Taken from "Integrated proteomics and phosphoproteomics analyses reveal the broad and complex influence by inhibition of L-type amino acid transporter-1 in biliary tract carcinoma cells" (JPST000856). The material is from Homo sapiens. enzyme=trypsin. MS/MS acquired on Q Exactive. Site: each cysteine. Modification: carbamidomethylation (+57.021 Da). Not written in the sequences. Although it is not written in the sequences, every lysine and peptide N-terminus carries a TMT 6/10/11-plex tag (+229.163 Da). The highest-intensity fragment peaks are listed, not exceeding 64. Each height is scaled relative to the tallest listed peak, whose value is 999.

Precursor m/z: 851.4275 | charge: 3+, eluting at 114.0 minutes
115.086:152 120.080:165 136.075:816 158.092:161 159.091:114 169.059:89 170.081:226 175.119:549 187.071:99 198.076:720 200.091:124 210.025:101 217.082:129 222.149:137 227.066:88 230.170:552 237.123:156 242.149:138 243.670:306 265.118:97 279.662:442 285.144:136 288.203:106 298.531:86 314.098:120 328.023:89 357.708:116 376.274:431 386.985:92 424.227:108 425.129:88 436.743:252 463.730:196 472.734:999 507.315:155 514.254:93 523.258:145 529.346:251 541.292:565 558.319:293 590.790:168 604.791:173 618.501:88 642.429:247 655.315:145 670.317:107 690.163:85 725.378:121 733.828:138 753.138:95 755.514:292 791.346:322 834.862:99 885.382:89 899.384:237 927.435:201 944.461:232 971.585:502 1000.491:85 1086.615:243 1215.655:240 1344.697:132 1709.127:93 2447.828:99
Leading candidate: GRDPSSDTYEEDSELLLQIR [confident]
Chemical formula: C105[13C]4H175N28[15N]O41 | Calculated monoisotopic mass: 2551.2605 Da | Precursor error: +0.1 ppm | Bond coverage: 14 of 19 | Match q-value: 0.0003 | Organism: Homo sapiens | Residues the ladder does not order: G1-R2, P4-D7, L17-Q18
What each peak is: 136.075 is imm Y | 158.092 is y1-NH3 | 175.119 is y1 | 217.082 is internal-DT | 222.149 is b2²⁺ | 230.170 is cleaved tag | 237.123 is internal-TY-CO | 242.149 is internal-LQ | 265.118 is internal-TY | 279.662 is b3²⁺ | 288.203 is y2 | 463.730 is b7-H2O²⁺ | 472.734 is b7²⁺ | 514.254 is b8-H2O²⁺ | 523.258 is b8²⁺ | 529.346 is y4 | 541.292 is b3-NH3 | 558.319 is b3 | 604.791 is b9²⁺ | 642.429 is y5 | 725.378 is b5-NH3 | 733.828 is b11²⁺ | 755.514 is y6 | 791.346 is b12²⁺ | 834.862 is b13²⁺ | 899.384 is b14²⁺ | 927.435 is b7-NH3 | 944.461 is b7 | 971.585 is y8 | 1086.615 is y9 | 1215.655 is y10 | 1344.697 is y11